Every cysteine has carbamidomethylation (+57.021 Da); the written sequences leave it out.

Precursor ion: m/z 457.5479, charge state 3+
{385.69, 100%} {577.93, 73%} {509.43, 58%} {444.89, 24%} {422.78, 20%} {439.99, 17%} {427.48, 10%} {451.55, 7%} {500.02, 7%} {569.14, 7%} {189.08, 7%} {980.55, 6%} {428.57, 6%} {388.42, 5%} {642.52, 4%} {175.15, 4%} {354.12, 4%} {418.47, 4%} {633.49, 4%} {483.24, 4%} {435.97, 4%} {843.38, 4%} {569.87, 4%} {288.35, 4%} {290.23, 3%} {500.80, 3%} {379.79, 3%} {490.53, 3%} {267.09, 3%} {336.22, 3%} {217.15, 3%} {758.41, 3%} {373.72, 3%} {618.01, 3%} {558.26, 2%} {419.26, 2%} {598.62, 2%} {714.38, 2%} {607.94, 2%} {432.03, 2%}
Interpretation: SEHELAEREDR
Conf.: near certain, 99%
PTMs: none
Chemical formula: C54H87N19O23
Share of listed intensity explained: 74%
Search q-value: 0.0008
Neutral mass: 1369.622 Da
Fragment assignments:
{385.69, 100%}(y9 3+) {577.93, 73%}(y9 2+) {509.43, 58%}(y8 2+) {444.89, 24%}(y7 2+) {422.78, 20%}(y10-H2O 3+) {439.99, 17%}(n/a) {427.48, 10%}(n/a) {451.55, 7%}(n/a) {500.02, 7%}(n/a) {569.14, 7%}(n/a) {189.08, 7%}(a2) {980.55, 6%}(n/a) {428.57, 6%}(n/a) {388.42, 5%}(y6 2+) {642.52, 4%}(y10 2+) {175.15, 4%}(y1) {354.12, 4%}(b3) {418.47, 4%}(n/a) {633.49, 4%}(n/a) {483.24, 4%}(b4) {435.97, 4%}(n/a) {843.38, 4%}(n/a) {569.87, 4%}(n/a) {288.35, 4%}(y4 2+) {290.23, 3%}(y2) {500.80, 3%}(n/a) {379.79, 3%}(n/a) {490.53, 3%}(n/a) {267.09, 3%}(n/a) {336.22, 3%}(b3-H2O) {217.15, 3%}(b2) {758.41, 3%}(n/a) {373.72, 3%}(n/a) {618.01, 3%}(n/a) {558.26, 2%}(y4-NH3) {419.26, 2%}(n/a) {598.62, 2%}(n/a) {714.38, 2%}(n/a) {607.94, 2%}(n/a) {432.03, 2%}(n/a)

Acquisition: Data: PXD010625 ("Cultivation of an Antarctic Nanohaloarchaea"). Recorded for this sample: run type: fraction series; organism: Candidatus Nanohaloarchaeum antarcticus with Halorubrum lacusprofundi (enrichment co-culture); material: cells (whole cell protein extract); extract: SDS-PAGE gel slice, in-gel trypsin digest; fraction: gel slice 95-175 kDa. The digestion used trypsin. Instrument for these spectra: Orbitrap Fusion Lumos. MS2 resolution: low (0.5 m/z tolerance).